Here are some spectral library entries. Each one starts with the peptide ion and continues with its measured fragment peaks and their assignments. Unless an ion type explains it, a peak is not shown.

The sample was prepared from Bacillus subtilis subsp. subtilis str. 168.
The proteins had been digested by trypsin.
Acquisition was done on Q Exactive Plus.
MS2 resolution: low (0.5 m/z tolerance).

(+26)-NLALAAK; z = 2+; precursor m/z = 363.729
(128.98 5) "y1-18"
(147.03 9) "y1"
(218.16 4) "y2"
(226.18 35) "a2"
(254.02 30) "b2"
(289.22 11) "y3"
(325.03 15) "b3"
(402.27 29) "y4"
(403.33 4) "y4 M+1"
(421.12 3) "b4-17"
(438.15 3) "b4"
(473.31 100) "y5"
(474.32 16) "y5 M+1"
(492.20 5) "b5-17"
(509.29 3) "b5"
Posterior probability: 0.85